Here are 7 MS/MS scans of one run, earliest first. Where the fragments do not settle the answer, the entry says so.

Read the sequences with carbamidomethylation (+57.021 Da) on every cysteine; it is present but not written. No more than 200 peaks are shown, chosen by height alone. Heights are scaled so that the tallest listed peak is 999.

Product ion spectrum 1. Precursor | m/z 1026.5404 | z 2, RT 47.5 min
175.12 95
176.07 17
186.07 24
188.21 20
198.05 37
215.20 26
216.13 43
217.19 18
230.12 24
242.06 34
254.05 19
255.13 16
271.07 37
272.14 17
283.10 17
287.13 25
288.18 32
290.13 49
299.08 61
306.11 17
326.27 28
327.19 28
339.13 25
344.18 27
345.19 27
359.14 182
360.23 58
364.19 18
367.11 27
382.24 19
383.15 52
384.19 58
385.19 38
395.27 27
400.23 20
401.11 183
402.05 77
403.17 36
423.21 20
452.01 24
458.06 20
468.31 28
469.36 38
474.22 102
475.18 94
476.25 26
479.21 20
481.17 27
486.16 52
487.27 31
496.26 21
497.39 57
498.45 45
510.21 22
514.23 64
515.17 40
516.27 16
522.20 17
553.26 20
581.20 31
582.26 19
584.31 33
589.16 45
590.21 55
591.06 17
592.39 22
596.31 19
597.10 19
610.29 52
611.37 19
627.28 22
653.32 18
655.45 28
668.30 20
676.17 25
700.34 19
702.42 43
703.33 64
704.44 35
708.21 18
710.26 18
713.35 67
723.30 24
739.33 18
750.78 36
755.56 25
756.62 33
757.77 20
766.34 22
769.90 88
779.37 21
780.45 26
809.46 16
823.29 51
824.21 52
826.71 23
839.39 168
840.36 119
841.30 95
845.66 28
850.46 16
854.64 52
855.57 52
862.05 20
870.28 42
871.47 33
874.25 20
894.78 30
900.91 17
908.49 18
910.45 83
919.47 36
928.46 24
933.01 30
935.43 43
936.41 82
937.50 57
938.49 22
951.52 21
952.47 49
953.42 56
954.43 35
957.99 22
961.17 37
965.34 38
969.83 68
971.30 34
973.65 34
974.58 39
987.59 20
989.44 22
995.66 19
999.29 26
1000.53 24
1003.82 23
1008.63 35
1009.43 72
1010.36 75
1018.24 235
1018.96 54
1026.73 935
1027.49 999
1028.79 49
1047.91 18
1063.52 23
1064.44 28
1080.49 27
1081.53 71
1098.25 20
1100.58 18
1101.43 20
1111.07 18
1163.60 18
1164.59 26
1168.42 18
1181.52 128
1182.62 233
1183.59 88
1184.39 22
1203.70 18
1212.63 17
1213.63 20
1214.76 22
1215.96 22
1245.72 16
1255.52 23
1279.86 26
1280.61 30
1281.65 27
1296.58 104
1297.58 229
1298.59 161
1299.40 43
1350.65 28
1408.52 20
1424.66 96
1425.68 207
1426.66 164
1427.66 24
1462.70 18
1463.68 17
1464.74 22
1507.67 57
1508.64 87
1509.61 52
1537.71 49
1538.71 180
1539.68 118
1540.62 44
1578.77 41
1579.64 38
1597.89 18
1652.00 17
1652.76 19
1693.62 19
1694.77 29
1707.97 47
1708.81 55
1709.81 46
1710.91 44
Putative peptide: NTQGILKDTQ[+0.9840]IHLDDALR
Assignment confidence: 45%
Close rivals: NTQGILKDTQ[+0.9840]LHLDDAIR (confidence 45%)
Leucine and isoleucine cannot be told apart here.
Peak identities (first sequence): 175.12 y1, 288.18 y2, 359.14 y3, 474.22 y4, 589.16 y5, 702.42 y6, 839.39 y7, 952.47 y8, 1081.53 y9, 1182.62 y10, 1297.58 y11, 1425.68 y12, 713.35 y12^2+, 1538.71 y13, 769.90 y13^2+, 1652.00 y14, 1708.81 y15, 216.13 b2, 344.18 b3, 401.11 b4, 514.23 b5, 627.28 b6, 1100.58 b10, 1213.63 b11, 1350.65 b12, 1578.77 b14, 935.43 y8-NH3, 1063.52 y9-H2O, 1164.59 y10-H2O, 1280.61 y11-NH3, 198.05 b2-H2O, 383.15 b4-H2O, 384.19 b4-NH3, 496.26 b5-H2O, 610.29 b6-NH3, 953.42 b9-H2O, 910.45 y16-H2O^2+ or y16-NH3^2+, 360.23 y3 13C, 611.37 b6-NH3 13C, 1183.59 y10 13C, 1281.65 y11-NH3 13C, 1298.59 y11 13C, 1426.66 y12 13C, 1539.68 y13 13C, 1579.64 b14 13C, 1709.81 y15 13C

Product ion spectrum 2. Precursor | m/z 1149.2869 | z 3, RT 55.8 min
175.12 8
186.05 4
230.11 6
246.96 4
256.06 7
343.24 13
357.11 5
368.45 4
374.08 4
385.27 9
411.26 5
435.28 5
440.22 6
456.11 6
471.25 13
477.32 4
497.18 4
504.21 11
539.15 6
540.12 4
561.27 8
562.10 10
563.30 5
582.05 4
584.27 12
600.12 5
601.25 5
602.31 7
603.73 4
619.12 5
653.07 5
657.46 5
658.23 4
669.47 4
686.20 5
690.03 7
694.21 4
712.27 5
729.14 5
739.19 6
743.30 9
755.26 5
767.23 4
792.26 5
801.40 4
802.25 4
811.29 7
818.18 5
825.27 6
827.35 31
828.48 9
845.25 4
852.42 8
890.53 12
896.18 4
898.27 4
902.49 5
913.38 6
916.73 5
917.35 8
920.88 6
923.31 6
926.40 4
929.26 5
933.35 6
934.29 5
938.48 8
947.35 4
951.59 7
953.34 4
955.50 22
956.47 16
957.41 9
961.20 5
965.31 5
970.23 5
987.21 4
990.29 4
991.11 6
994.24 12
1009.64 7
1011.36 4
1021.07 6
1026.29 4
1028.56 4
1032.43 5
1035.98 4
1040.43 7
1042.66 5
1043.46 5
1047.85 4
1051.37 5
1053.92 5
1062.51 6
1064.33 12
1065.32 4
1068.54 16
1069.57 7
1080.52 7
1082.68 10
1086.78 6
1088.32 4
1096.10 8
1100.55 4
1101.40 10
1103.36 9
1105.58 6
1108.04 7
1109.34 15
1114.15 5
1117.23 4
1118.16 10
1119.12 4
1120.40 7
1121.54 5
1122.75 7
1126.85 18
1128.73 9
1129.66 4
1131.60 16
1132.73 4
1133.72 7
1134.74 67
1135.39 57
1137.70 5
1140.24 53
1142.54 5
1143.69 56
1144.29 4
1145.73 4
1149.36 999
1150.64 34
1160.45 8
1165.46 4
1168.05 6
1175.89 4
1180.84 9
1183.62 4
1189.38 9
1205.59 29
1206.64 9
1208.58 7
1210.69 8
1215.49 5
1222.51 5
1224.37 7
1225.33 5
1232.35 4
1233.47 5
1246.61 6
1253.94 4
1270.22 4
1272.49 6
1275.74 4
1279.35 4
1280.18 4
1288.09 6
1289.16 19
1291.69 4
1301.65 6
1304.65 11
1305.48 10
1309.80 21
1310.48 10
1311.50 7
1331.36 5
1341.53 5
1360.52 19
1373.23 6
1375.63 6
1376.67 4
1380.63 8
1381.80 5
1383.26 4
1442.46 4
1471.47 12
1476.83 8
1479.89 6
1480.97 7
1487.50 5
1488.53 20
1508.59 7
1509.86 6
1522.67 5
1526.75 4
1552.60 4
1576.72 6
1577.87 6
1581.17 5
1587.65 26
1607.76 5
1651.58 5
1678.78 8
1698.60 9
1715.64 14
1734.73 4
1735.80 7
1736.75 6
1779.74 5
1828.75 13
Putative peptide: VREPVISAVEQTAQRTTTTAVHIQPAQEQVR isolated at M+2
Assignment confidence: 95%
Close rivals: none found
Bonds covered: 15 of 30; Organism: Homo sapiens
Peak identities: 175.12 y1, 827.35 y7, 955.50 y8, 1068.54 y9, 1205.59 y10, 1304.65 y11, 1476.83 y13, 1678.78 y15, 890.53 y16^2+, 385.27 b3, 852.42 b8, 951.59 b9, 1080.52 b10, 1208.58 b11, 1380.63 b13, 1120.40 b21^2+, 938.48 y8-NH3, 1062.51 b10-H2O, 1291.69 b12-H2O, 828.48 y7 13C, 956.47 y8 13C, 1069.57 y9 13C, 1206.64 y10 13C, 1305.48 y11 13C, 1381.80 b13 13C

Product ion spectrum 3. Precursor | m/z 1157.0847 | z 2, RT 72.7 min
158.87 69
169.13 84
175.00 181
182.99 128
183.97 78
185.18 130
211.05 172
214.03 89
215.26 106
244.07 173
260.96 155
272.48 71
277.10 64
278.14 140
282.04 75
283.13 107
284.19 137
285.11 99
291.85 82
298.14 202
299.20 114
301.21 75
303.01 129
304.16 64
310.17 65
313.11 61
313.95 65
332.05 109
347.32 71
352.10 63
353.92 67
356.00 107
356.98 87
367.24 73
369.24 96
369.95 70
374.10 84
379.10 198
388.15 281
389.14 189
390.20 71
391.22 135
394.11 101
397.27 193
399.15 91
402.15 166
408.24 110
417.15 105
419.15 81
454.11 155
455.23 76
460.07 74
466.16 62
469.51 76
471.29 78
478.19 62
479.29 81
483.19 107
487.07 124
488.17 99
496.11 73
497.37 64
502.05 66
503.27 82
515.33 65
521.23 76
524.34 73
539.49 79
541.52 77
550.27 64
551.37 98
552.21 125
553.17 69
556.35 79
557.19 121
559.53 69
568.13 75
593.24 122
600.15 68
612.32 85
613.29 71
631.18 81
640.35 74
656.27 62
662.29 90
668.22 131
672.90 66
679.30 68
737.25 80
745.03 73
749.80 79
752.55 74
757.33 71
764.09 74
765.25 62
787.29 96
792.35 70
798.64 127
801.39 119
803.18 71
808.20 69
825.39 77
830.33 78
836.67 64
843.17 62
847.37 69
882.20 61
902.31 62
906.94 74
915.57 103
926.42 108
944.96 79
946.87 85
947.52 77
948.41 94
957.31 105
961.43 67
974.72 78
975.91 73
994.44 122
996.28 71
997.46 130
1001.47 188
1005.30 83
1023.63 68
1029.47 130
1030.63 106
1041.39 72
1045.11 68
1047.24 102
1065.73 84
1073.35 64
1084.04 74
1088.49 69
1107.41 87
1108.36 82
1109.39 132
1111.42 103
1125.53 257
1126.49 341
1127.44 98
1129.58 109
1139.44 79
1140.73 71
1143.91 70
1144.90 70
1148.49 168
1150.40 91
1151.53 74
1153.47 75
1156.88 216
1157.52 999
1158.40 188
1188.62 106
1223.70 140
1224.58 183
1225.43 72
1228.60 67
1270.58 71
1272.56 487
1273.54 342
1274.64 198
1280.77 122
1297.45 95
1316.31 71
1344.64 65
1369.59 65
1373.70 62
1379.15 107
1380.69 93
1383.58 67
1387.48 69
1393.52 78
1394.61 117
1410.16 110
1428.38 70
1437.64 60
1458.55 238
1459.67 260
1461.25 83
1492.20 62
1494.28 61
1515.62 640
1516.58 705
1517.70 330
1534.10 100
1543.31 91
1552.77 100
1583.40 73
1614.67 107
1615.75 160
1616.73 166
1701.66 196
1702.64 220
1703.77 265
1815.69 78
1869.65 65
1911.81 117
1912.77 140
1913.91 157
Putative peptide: VSGSAPISVGWFQD[-18.0106]GNEIVSGPK
Assignment confidence: 65%
Close rivals: VSGSAPISVGWFQDGNE[-18.0106]IVSGPK (confidence 25%)
Too few site-determining ions to place the modification firmly.
Organism: Homo sapiens
Peak identities (first sequence): 301.21 y3, 388.15 y4, 997.46 y10, 1125.53 y11, 1272.56 y12, 1458.55 y13, 1515.62 y14, 1614.67 y15, 1701.66 y16, 1911.81 y18, 402.15 b5, 612.32 b7, 1041.39 b11, 1188.62 b12, 283.13 y3-H2O, 825.39 y8-H2O, 313.11 b4-H2O, 374.10 a5, 244.07 b3 or y2, 1273.54 y12 13C, 1459.67 y13 13C, 1516.58 y14 13C, 1702.64 y16 13C, 1912.77 y18 13C

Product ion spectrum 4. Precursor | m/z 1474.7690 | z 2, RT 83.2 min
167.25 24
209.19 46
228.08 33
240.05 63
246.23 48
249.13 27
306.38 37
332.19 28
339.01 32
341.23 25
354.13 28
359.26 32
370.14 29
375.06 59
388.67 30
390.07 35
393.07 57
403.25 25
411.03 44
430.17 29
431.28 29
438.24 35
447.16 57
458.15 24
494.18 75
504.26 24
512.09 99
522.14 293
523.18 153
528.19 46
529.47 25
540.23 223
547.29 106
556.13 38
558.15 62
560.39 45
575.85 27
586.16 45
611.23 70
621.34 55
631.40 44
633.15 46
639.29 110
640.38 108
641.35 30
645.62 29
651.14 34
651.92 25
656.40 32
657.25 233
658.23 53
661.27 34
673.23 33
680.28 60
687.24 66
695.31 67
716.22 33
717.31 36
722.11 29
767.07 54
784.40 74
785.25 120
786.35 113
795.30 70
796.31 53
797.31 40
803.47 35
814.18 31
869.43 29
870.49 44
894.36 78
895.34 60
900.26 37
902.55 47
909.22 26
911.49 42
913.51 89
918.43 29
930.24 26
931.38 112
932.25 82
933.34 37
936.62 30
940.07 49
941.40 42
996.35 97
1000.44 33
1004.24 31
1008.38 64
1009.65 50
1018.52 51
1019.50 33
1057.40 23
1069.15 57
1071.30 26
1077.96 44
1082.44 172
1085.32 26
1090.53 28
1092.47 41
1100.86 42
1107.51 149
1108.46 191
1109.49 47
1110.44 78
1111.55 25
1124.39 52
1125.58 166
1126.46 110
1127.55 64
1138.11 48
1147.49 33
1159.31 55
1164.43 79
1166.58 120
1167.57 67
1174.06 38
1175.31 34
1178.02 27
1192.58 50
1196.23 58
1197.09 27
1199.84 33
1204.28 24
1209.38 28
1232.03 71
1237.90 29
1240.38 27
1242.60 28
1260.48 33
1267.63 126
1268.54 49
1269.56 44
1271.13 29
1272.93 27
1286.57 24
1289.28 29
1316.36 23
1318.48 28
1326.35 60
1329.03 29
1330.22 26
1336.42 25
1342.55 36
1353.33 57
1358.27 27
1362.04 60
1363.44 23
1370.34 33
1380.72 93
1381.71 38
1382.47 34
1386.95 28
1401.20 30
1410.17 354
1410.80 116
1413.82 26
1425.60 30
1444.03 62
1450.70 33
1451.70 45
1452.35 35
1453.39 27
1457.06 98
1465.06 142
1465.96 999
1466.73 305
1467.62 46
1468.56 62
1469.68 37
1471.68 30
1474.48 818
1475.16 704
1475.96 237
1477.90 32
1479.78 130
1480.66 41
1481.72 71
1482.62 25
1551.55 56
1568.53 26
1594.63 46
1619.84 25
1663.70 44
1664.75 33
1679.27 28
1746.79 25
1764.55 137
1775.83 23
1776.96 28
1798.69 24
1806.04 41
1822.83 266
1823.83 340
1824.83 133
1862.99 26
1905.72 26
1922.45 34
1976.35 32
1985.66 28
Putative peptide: EPPSFVQKPDPMDVLTGTNVTFTSIVK isolated at M+1
Assignment confidence: 98%
Close rivals: none found
Bonds covered: 13 of 26; Organism: Homo sapiens
Peak identities: 246.23 y2, 359.26 y3, 547.29 y5, 1166.58 y11, 1267.63 y12, 1380.72 y13, 1479.78 y14, 1822.83 y17, 1082.44 y20^2+, 1410.17 y26^2+, 558.15 b5, 657.25 b6, 785.25 b7, 913.51 b8, 1125.58 b10, 1468.56 b13, 228.08 y2-H2O, 341.23 y3-H2O, 393.07 b4-H2O, 540.23 b5-H2O, 639.29 b6-H2O, 1107.51 b10-H2O, 1108.46 b10-NH3, 1450.70 b13-H2O, 1465.06 p-H2O^2+, 658.23 b6 13C, 1126.46 b10 13C, 1167.57 y11 13C, 1268.54 y12 13C, 1381.71 y13 13C, 1469.68 b13 13C, 1480.66 y14 13C, 1823.83 y17 13C

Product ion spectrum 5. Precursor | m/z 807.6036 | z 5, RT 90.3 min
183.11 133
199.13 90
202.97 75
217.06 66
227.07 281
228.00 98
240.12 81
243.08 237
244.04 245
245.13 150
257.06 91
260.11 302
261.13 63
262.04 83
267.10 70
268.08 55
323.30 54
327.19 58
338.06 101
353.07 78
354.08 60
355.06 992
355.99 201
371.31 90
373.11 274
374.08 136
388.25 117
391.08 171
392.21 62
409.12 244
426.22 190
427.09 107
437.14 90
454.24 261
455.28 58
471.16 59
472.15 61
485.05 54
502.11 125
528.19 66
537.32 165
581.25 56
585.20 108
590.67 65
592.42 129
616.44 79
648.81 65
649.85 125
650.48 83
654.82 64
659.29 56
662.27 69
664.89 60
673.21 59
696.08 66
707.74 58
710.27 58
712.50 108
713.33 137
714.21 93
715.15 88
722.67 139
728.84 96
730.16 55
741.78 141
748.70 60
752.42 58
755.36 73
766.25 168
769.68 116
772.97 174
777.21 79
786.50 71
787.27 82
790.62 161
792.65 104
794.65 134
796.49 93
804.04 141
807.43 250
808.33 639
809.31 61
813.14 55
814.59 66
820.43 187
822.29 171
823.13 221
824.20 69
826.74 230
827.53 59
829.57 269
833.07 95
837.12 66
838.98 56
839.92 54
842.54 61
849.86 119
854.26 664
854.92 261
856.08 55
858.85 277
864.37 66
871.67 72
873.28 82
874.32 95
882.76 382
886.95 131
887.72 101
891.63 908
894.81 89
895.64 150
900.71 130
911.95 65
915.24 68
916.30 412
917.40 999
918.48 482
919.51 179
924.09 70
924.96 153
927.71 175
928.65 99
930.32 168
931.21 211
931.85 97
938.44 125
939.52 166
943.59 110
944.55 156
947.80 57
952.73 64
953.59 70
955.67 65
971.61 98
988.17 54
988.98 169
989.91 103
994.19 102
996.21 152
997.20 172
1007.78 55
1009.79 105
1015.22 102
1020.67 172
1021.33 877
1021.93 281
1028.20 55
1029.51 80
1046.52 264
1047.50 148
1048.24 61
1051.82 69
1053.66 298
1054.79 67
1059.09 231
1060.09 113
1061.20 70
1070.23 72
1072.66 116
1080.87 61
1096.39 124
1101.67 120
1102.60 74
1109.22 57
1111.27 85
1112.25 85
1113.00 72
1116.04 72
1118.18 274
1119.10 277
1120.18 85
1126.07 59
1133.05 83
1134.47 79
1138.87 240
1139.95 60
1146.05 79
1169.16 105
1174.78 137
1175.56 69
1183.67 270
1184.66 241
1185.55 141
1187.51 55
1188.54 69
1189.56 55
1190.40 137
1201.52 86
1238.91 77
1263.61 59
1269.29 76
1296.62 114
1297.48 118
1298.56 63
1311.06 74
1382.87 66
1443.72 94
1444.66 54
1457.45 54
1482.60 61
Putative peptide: EDQVMQQNPPKFDKIEDMAMLTFLHEPAVLYNLK isolated at M+1
Assignment confidence: 90%
Close rivals: none found
Bonds covered: 15 of 33; Organism: Homo sapiens
Peak identities: 260.11 y2, 537.32 y4, 650.48 y5, 820.43 y7, 917.40 y8, 1046.52 y9, 1183.67 y10, 592.42 y10^2+, 1443.72 y12, 829.57 y14^2+, 996.21 y17^2+, 1053.66 y18^2+, 1118.18 y19^2+, 1174.78 y20^2+, 373.11 b3, 472.15 b4, 1021.93 b17^2+, 243.08 y2-NH3, 1029.51 y9-NH3, 355.06 b3-H2O, 585.20 b5-H2O, 217.06 a2, 1296.62 y11 or y22^2+, 355.99 b3-H2O 13C, 918.48 y8 13C, 1047.50 y9 13C, 1184.66 y10 13C, 1444.66 y12 13C

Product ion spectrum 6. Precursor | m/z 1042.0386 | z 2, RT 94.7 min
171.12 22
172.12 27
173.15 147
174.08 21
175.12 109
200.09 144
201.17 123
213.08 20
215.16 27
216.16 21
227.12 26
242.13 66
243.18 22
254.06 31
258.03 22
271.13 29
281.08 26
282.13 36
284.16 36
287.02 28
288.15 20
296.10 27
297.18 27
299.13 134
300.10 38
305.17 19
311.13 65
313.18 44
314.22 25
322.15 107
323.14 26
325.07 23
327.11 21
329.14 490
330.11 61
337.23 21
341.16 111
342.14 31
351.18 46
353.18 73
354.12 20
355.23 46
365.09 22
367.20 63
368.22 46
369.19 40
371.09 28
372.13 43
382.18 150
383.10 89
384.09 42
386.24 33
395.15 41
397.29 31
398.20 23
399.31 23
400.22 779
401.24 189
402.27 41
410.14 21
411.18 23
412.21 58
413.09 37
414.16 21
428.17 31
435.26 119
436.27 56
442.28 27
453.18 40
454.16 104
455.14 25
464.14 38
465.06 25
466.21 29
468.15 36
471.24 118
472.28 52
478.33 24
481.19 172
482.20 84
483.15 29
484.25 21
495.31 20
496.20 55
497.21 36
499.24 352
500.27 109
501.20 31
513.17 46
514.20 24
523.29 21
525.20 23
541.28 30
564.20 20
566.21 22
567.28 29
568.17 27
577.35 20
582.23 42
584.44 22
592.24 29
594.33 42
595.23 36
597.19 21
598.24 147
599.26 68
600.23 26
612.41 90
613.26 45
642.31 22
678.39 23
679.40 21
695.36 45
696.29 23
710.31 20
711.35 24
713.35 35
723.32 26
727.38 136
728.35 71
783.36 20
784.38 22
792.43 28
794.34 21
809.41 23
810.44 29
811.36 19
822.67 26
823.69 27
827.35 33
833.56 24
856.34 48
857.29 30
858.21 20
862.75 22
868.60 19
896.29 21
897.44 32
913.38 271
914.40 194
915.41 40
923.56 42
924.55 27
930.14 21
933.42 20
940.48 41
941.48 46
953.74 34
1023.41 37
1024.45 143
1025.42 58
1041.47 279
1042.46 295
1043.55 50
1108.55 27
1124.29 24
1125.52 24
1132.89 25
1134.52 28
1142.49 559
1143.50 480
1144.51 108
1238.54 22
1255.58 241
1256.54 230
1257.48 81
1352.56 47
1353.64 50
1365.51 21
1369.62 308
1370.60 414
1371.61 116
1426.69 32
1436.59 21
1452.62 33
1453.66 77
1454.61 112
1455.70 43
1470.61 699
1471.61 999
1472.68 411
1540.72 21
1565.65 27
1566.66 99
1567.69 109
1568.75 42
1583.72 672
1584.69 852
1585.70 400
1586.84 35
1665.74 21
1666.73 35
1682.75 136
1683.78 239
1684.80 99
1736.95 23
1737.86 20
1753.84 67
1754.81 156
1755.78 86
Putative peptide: SLQAVITNLTQ[+0.9840]GEEYLFR
Assignment confidence: 70%
Close rivals: SLQAVITN[+0.9840]LTQGEEYLFR (confidence 25%)
Too few site-determining ions to place the modification firmly.
Organism: Homo sapiens
Peak identities (first sequence): 175.12 y1, 322.15 y2, 435.26 y3, 598.24 y4, 727.38 y5, 856.34 y6, 913.38 y7, 1143.50 y9, 1256.54 y10, 1370.60 y11, 1471.61 y12, 1584.69 y13, 1683.78 y14, 1754.81 y15, 329.14 b3, 400.22 b4, 499.24 b5, 612.41 b6, 713.35 b7, 827.35 b8, 940.48 b9, 305.17 y2-NH3, 710.31 y5-NH3, 1238.54 y10-H2O, 1352.56 y11-H2O, 1453.66 y12-H2O, 1454.61 y12-NH3, 1566.66 y13-H2O, 1567.69 y13-NH3, 1665.74 y14-H2O, 1666.73 y14-NH3, 311.13 b3-H2O, 382.18 b4-H2O, 481.19 b5-H2O, 594.33 b6-H2O, 695.36 b7-H2O, 809.41 b8-H2O, 810.44 b8-NH3, 923.56 b9-NH3, 173.15 a2, 372.13 a4, 471.24 a5, 1024.45 y8-H2O or b10-NH3, 401.24 b4 13C, 500.27 b5 13C, 599.26 y4 13C, 613.26 b6 13C, 728.35 y5 13C, 811.36 b8-NH3 13C, 857.29 y6 13C, 914.40 y7 13C, 924.55 b9-NH3 13C, 1144.51 y9 13C, 1257.48 y10 13C, 1371.61 y11 13C, 1455.70 y12-NH3 13C, 1472.68 y12 13C, 1568.75 y13-NH3 13C, 1585.70 y13 13C, 1684.80 y14 13C, 1755.78 y15 13C

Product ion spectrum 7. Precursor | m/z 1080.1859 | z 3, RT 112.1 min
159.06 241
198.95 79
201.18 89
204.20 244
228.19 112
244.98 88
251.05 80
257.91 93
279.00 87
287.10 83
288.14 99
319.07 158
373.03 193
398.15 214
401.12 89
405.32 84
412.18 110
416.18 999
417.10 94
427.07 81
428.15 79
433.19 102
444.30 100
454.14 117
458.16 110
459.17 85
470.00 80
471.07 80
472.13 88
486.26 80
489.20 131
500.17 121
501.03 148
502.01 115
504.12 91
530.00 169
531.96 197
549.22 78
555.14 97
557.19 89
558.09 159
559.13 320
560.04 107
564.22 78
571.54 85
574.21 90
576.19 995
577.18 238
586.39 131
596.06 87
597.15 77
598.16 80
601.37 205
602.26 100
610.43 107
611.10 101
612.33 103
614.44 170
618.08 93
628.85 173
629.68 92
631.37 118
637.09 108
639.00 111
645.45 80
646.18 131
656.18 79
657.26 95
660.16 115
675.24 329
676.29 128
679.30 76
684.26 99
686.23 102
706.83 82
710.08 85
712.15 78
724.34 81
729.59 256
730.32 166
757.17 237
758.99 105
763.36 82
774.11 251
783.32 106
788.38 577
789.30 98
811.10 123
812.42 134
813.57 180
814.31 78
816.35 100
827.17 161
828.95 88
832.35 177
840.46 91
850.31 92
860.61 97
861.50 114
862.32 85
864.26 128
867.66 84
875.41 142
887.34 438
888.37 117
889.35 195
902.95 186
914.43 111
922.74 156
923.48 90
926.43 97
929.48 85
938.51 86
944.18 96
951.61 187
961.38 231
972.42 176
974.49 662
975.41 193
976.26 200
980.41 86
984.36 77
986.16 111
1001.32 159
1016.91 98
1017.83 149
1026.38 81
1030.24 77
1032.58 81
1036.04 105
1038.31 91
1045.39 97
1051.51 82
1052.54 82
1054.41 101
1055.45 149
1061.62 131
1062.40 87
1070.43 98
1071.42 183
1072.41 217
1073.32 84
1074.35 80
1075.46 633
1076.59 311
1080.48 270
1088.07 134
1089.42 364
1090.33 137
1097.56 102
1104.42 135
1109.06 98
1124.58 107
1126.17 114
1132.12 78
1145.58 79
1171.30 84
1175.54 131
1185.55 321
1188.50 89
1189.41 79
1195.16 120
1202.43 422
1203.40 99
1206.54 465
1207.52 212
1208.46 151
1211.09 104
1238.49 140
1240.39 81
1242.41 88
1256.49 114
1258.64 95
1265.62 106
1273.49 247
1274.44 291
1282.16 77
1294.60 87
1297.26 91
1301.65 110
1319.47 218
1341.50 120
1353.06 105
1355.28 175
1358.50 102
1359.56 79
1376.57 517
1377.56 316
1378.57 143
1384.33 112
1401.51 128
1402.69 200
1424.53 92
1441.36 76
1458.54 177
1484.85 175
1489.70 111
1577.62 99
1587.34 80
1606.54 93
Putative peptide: NYD[-18.0106]GDVQSDILAQGFGSLGLMTSVLVCPDGK
Assignment confidence: 40%
Close rivals: NYDGD[-18.0106]VQSDILAQGFGSLGLMTSVLVCPDGK (confidence 40%)
Too few site-determining ions to place the modification firmly.
Organism: Homo sapiens
Peak identities (first sequence): 319.07 y3, 416.18 y4, 576.19 y5, 675.24 y6, 788.38 y7, 887.34 y8, 974.49 y9, 1075.46 y10, 1206.54 y11, 1376.57 y13, 1489.70 y14, 1132.12 y22^2+, 1297.26 y25^2+, 646.18 b6, 976.26 b9, 1089.42 b10, 1202.43 b11, 1273.49 b12, 1401.51 b13, 1458.54 b14, 875.41 b17^2+, 1016.91 b20^2+, 398.15 y4-H2O, 559.13 y5-NH3, 657.26 y6-H2O, 1188.50 y11-H2O, 1071.42 b10-H2O, 1072.41 b10-NH3, 1256.49 b12-NH3, 417.10 y4 13C, 560.04 y5-NH3 13C, 577.18 y5 13C, 676.29 y6 13C, 789.30 y7 13C, 888.37 y8 13C, 975.41 y9 13C, 1073.32 b10-NH3 13C, 1076.59 y10 13C, 1090.33 b10 13C, 1189.41 y11-H2O 13C, 1203.40 b11 13C, 1207.52 y11 13C, 1377.56 y13 13C

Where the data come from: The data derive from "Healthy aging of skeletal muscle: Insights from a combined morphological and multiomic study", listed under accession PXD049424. The sample under study is from Homo sapiens. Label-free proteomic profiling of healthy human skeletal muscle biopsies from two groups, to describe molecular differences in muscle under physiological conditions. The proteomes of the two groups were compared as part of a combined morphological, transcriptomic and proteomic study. Recorded for this sample: material: skeletal muscle biopsy; clinical group: healthy (no neuromuscular disorder); extract: whole tissue protein lysate, tryptic digest. enzyme=trypsin. MS/MS on Orbitrap Fusion Lumos, fragmentation by HCD. Fragment tolerance: 0.5 m/z.